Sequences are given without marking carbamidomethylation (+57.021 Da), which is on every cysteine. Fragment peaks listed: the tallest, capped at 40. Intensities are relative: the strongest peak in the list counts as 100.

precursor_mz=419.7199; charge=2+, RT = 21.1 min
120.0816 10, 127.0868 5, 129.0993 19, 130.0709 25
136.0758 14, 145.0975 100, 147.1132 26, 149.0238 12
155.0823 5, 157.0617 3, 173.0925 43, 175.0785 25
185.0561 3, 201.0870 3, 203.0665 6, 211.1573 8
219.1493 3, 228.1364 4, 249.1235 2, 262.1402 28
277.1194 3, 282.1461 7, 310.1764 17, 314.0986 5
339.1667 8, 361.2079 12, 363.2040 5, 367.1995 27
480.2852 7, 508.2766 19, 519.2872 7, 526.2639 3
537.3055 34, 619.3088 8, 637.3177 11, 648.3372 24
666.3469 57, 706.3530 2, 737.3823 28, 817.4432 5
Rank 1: TAEGLGYK
Assignment confidence: 99%
PTMs: none | Monoisotopic mass: 837.4232 Da | Error: +2.4 ppm | Explained intensity: 61% | Cleavages seen: 7 of 7 | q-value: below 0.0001 | Protein match: RbsB-2, ribose ABC transporter, periplasmic D-ribose-binding protein (rbsB-2, Q578Y0) | Organism: Brucella abortus | Neutral mass: 837.425 Da | Residues the ladder does not order: none
Fragment ions: 136.0758 [Y immonium], 145.0975 [a2], 147.1132 [y1], 155.0823 [b2-H2O], 173.0925 [b2], 201.0870 [int. AE], 228.1364 [int. GLG], 310.1764 [y2], 367.1995 [y3], 480.2852 [y4], 537.3055 [y5], 648.3372 [y6-H2O], 666.3469 [y6], 737.3823 [y7]

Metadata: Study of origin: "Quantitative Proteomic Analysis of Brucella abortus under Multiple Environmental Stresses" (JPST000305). organism=Brucella abortus. The sample: strain: 104-M; material: cells. Protease used: trypsin. Source instrument: Q Exactive.